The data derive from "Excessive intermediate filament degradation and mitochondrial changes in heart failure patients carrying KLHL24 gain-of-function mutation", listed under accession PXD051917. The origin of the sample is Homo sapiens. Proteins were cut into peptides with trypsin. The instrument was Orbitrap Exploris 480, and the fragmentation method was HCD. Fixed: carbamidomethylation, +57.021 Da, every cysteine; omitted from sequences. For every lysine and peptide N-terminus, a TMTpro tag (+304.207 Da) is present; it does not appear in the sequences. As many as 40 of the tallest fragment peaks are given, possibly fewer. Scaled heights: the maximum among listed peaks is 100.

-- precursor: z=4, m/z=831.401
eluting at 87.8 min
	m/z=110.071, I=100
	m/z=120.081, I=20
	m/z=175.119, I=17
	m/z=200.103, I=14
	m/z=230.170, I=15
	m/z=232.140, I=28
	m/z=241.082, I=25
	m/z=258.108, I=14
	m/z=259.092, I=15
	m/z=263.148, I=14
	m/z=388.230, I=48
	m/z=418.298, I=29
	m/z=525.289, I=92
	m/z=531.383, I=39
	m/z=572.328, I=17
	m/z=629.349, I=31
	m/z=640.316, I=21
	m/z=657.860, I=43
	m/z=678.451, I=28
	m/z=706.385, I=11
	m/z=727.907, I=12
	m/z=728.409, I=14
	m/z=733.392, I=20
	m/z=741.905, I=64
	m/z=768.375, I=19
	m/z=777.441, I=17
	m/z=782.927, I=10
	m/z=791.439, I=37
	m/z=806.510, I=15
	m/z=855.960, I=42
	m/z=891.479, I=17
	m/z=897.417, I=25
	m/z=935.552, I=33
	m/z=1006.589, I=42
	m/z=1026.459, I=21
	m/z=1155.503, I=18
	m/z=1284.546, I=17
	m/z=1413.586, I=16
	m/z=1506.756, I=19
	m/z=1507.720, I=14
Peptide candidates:
* LLFQEAHNGPAVEAQEEEEEQDHGVGR (0.99)
Molecular formula: C135[13C]7H217N39[15N]2O51
Cleavages seen: 25 of 26
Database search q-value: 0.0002
Source protein: Serine/threonine-protein kinase TAO1 (TAOK1, Q7L7X3)
Position in protein: 315-341
Taxon: Homo sapiens
Fragment matches:
	m/z=110.071, I=100 [Imm-H]
	m/z=120.081, I=20 [Imm-F]
	m/z=175.119, I=17 [y1]
	m/z=200.103, I=14 [internal-AQ]
	m/z=230.170, I=15 [unknown]
	m/z=232.140, I=28 [y2]
	m/z=241.082, I=25 [internal-EE-H2O]
	m/z=258.108, I=14 [internal-QE]
	m/z=259.092, I=15 [internal-EE]
	m/z=263.148, I=14 [y5^2]
	m/z=388.230, I=48 [y4]
	m/z=418.298, I=29 [b1]
	m/z=525.289, I=92 [y5]
	m/z=531.383, I=39 [b2]
	m/z=572.328, I=17 [b7^2]
	m/z=629.349, I=31 [b8^2]
	m/z=640.316, I=21 [y6]
	m/z=657.860, I=43 [b9^2]
	m/z=678.451, I=28 [b3]
	m/z=706.385, I=11 [b10^2]
	m/z=727.907, I=12 [unknown]
	m/z=728.409, I=14 [unknown]
	m/z=733.392, I=20 [b11-NH3^2]
	m/z=741.905, I=64 [b11^2]
	m/z=768.375, I=19 [y7]
	m/z=777.441, I=17 [unknown]
	m/z=782.927, I=10 [b12-NH3^2]
	m/z=791.439, I=37 [b12^2]
	m/z=806.510, I=15 [b4]
	m/z=855.960, I=42 [b13^2]
	m/z=891.479, I=17 [b14^2]
	m/z=897.417, I=25 [y8]
	m/z=935.552, I=33 [b5]
	m/z=1006.589, I=42 [b6]
	m/z=1026.459, I=21 [y9]
	m/z=1155.503, I=18 [y10]
	m/z=1284.546, I=17 [y11]
	m/z=1413.586, I=16 [y12]
	m/z=1506.756, I=19 [unknown]
	m/z=1507.720, I=14 [unknown]